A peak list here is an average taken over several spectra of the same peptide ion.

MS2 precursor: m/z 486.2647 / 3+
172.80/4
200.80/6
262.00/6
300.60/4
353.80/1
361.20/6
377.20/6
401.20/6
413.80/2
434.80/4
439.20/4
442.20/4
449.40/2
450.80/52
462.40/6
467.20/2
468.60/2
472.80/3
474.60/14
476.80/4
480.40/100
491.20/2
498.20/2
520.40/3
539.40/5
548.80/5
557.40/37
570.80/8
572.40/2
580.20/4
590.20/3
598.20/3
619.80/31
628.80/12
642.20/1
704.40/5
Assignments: 262.00 = y2 | 361.20 = y3 | 462.40 = y4 | 590.20 = y5 | 377.20 = y6++ | 450.80 = y7++ | 628.80 = y11++ | 401.20 = b4 | 557.40 = b6 | 704.40 = b7 | 498.20 = b9++ | 548.80 = b10++ | 619.80 = y11-H2O++ | 480.40 = prec-H2O+++
Candidate: SLVTGVFYQTVSR - very strong
Mods: none
Formula: C66H105N17O20
Calculated mass: 1455.7722 Da
Share of listed intensity explained: 77%
Residues whose order the peaks leave open: S1-L2, V3-T4, G5-V6, S12-R13

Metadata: The biological source of the sample is Danio rerio. The fragmentation method was CID. Fragment tolerance: 0.5 m/z.